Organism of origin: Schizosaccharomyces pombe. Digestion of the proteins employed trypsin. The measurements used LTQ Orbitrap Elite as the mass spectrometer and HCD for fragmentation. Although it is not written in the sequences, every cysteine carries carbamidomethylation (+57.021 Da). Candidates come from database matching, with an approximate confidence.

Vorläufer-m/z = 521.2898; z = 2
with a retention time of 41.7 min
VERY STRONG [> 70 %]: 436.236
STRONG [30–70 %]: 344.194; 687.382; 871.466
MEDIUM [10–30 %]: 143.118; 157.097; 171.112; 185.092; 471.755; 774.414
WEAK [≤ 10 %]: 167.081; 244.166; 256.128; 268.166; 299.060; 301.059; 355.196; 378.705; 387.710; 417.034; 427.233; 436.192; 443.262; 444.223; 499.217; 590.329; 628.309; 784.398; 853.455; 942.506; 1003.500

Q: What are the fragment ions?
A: 143.118 [a2+] | 157.097 [PS-CO internal] | 167.081 [PS-H2O internal] | 171.112 [b2+] | 185.092 [PS internal] | 244.166 [y2+] | 256.128 [APS internal] | 268.166 [b3+] | 344.194 [y6++] | 355.196 [b4+] | 378.705 [y7-H2O++] | 387.710 [y7++] | 427.233 [y8-H2O++] | 436.236 [y8++] | 443.262 [y4+] | 444.223 [PFAQ internal] | 471.755 [y9++] | 590.329 [y5+] | 628.309 [PSPFAQ internal] | 687.382 [y6+] | 774.414 [y7+] | 853.455 [y8-H2O+] | 871.466 [y8+] | 942.506 [y9+]

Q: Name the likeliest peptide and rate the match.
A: VAPSPFAQPK
Posterior probability: 99%
Could also be: none

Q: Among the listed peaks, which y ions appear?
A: y2, y4, y5, y6, y7, y8 and y9.

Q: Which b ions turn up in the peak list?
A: b2, b3 and b4.

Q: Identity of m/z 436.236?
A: m/z 436.236: y8++, the last 8 residues (PSPFAQPK), charge 2+.

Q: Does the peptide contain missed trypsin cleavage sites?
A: No missed sites.